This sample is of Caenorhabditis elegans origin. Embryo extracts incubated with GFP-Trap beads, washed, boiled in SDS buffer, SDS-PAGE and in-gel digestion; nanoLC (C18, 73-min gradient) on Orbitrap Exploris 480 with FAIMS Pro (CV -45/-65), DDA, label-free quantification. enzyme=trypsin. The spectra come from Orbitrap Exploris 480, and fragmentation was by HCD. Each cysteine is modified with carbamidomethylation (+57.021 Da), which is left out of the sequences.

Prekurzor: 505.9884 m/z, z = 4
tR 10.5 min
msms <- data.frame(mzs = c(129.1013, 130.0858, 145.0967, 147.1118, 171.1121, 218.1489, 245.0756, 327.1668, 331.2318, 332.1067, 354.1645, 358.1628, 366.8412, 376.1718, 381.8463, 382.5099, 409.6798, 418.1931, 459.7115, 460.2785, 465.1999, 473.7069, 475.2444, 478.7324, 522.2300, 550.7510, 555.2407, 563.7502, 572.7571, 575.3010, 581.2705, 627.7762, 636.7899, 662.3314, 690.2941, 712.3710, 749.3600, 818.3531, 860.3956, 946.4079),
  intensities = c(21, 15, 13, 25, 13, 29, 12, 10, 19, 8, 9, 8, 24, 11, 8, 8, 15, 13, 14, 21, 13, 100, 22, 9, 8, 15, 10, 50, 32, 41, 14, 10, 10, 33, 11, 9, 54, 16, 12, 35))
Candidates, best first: {"ATEHNHQQPTQSSDELAK": "99%"}
Calculated monoisotopic mass: 2019.9246 Da
Matched intensity: 77%
Bonds covered: 13 of 17
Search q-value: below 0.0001
Source protein: Protein sepa-1 (sepa-1, G5EC37)
Protein positions: 680-697
Organism: Caenorhabditis elegans
Measured neutral mass: 2019.924 Da
Order taken from the database: A1-E3, H4-H6
Explained peaks:
147.1118	y(1)
218.1489	y(2)
331.2318	y(3)
460.2785	y(4)
575.3010	y(5)
662.3314	y(6)
749.3600	y(7)
860.3956	y(15)²⁺
690.2941	b(6)
818.3531	b(7)
409.6798	b(7)²⁺
946.4079	b(8)
473.7069	b(8)²⁺
522.2300	b(9)²⁺
572.7571	b(10)²⁺
636.7899	b(11)²⁺
129.1013	y(1)-H2O
130.0858	y(1)-NH3
465.1999	b(8)-NH3²⁺
563.7502	b(10)-H2O²⁺
627.7762	b(11)-H2O²⁺
145.0967	a(2)
245.0756	internal DE
327.1668	internal QPT
332.1067	internal SDE